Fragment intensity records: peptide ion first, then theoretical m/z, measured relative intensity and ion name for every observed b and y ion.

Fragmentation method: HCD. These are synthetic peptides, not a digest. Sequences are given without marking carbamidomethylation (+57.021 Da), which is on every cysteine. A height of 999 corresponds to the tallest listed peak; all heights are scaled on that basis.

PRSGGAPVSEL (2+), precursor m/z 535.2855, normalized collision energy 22
469.7382   999 [b10(2+)]
722.3944   749 [b8]
526.2732   629 [b6]
348.1765   270 [y3]
809.4265   270 [b9]
544.2977   260 [y5]
938.4690   230 [b10]
405.2169   170 [b9(2+)]
312.1666   140 [b7(2+)]
361.7008   120 [b8(2+)]
261.1445   110 [y2]
132.1019   70 [y1]
254.1611   20 [b2]
623.3260   20 [b7]
816.4098   20 [y9]

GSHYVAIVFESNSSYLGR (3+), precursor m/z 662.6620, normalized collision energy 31
883.4268   999 [y8]
728.3726   937 [b7]
827.4410   812 [b8]
796.3948   687 [y7]
615.2885   562 [b6]
682.3519   562 [y6]
595.3198   375 [y5]
175.1190   312 [y1]
544.2514   312 [b5]
1012.4694   312 [y9]
232.1404   187 [y2]
508.2878   187 [y4]
974.5094   187 [b9]
1159.5378   187 [y10]
282.1197   125 [b3]
445.1830   125 [b4]
345.2245   62 [y3]

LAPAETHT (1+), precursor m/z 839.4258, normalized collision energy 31
655.3046   999 [y6]
257.1244   519 [y2]
358.1721   320 [y3]
720.3675   160 [b7]
487.2147   90 [y4]
726.3417   90 [y7]
583.3086   60 [b6]
282.1812   40 [b3]
558.2518   40 [y5]
353.2183   30 [b4]

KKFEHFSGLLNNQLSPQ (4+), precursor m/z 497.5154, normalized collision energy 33
244.1292   999 [y2]
537.7902   899 [b9(2+)]
147.0764   390 [y1]
594.3322   340 [b10(2+)]
651.3537   210 [b11(2+)]
481.2481   190 [b8(2+)]
331.1612   160 [y3]
129.1022   140 [b2(2+)]
472.5858   70 [b12(3+)]
515.2720   70 [b13(3+)]
708.3751   70 [b12(2+)]
772.4044   70 [b13(2+)]
409.2214   50 [b6(2+)]
670.3671   50 [b5]
452.7374   40 [b7(2+)]
1074.5731   40 [b9]
444.2453   30 [y4]
257.1972   20 [b2]
335.6872   20 [b5(2+)]
817.4355   20 [b6]
434.5715   10 [b11(3+)]
961.4890   10 [b8]
1187.6571   10 [b10]

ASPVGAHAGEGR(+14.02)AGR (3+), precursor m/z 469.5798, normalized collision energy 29
526.7709   999 [y11(2+)]
624.8314   538 [y13(2+)]
576.3051   372 [y12(2+)]
462.7415   141 [y9(2+)]
498.2601   77 [y10(2+)]
159.0764   64 [b2]
265.6615   64 [y5(2+)]
394.2121   51 [y8(2+)]
358.6935   26 [y7(2+)]
256.1292   13 [b3]
668.3475   13 [y14(2+)]

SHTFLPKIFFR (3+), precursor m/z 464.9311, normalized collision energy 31
582.3398   999 [y4]
469.2558   859 [y3]
225.0982   649 [b2]
807.4875   599 [y6]
586.2984   420 [b5]
404.2474   390 [y6(2+)]
584.8475   350 [y9(2+)]
710.4348   330 [y5]
473.2143   260 [b4]
322.1874   140 [y2]
326.1459   140 [b3]
460.7895   130 [y7(2+)]
175.1190   120 [y1]
920.5717   60 [y7]
291.6736   50 [y4(2+)]
534.3237   50 [y8(2+)]
683.3511   40 [b6]
355.7210   30 [y5(2+)]
811.4461   30 [b7]
462.7687   20 [b8(2+)]
653.3770   20 [y10(2+)]

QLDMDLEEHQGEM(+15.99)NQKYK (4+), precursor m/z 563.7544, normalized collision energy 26
588.9334   999 [y14(3+)]
670.9559   709 [y16(3+)]
550.5911   516 [y13(3+)]
632.6136   483 [y15(3+)]
882.8965   451 [y14(2+)]
768.8410   354 [y12(2+)]
704.3197   193 [y11(2+)]
507.2397   161 [y8(2+)]
512.8964   161 [y12(3+)]
639.7984   161 [y10(2+)]
825.3831   161 [y13(2+)]
426.8680   97 [y10(3+)]
469.8822   97 [y11(3+)]
147.1128   64 [y1]
242.1499   64 [b2]
310.1761   64 [y2]
414.2076   64 [y6(2+)]
571.2690   64 [y9(2+)]
680.3726   64 [y5]
708.6506   64 [y17(3+)]
438.2711   32 [y3]
702.6349   32 [b17(3+)]

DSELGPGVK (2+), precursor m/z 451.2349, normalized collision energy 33
457.2769   999 [y5]
570.3610   729 [y6]
699.4036   340 [y7]
400.2554   330 [y4]
203.0663   230 [b2]
332.1089   140 [b3]
147.1128   120 [y1]
246.1812   60 [y2]
303.2027   60 [y3]
229.1421   30 [y5(2+)]
786.4356   30 [y8]
200.6314   20 [y4(2+)]
285.6841   10 [y6(2+)]

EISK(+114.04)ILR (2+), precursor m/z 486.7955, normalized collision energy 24
730.4570   999 [y5]
365.7321   480 [y5(2+)]
401.2871   350 [y3]
288.2030   320 [y2]
175.1190   300 [y1]
243.1339   170 [b2]
643.4250   120 [y4]
422.2742   80 [y6(2+)]
322.2161   60 [y4(2+)]
798.4720   40 [b6]
572.3038   20 [b4]
685.3879   20 [b5]
843.5411   10 [y6]

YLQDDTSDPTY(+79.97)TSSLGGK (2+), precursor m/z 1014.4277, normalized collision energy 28
1090.4817   999 [y10]
1292.5406   300 [y12]
1205.5085   270 [y11]
261.1557   240 [y3]
649.3515   230 [y7]
1623.6422   170 [y15]
405.2133   160 [b3]
1393.5883   140 [y13]
277.1547   130 [b2]
548.3038   130 [y6]
876.3540   120 [y16(2+)]
938.3738   120 [b8]
545.7444   110 [y10(2+)]
461.2718   100 [y5]
1508.6152   90 [y14]
635.2672   80 [b5]
374.2398   70 [y4]
520.2402   60 [b4]
892.3812   60 [y8]
736.3148   30 [b6]
993.4289   30 [y9]
204.1343   20 [y2]
812.3247   20 [y15(2+)]

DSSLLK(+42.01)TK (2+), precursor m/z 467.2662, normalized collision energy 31
531.3501   999 [y4]
418.2660   609 [y3]
731.4662   519 [y6]
644.4341   380 [y5]
248.1605   260 [y2]
203.0663   190 [b2]
290.0983   80 [b3]
147.1128   60 [y1]
322.7207   30 [y5(2+)]
403.1823   30 [b4]
266.1787   20 [y4(2+)]
818.4982   20 [y7]

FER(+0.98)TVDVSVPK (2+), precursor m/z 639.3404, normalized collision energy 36
244.1656   999 [y2]
277.1183   390 [b2]
844.4775   230 [y8]
644.3614   200 [y6]
743.4298   140 [y7]
147.1128   110 [y1]
430.2660   100 [y4]
529.3344   100 [y5]
343.2340   80 [y3]
434.2034   40 [b3]

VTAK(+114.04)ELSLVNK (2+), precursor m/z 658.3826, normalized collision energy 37
261.1557   999 [y2]
802.4669   709 [y7]
560.3402   490 [y5]
673.4243   450 [y6]
147.1128   440 [y1]
201.1234   390 [b2]
360.2242   380 [y3]
473.3082   250 [y4]
1044.6047   240 [y8]
1115.6418   230 [y9]
522.8060   160 [y8(2+)]
756.4250   160 [b6]
643.3409   110 [b5]
514.2984   90 [b4]
1216.6896   70 [y10]
956.5411   60 [b8]
608.8484   40 [y10(2+)]
843.4570   30 [b7]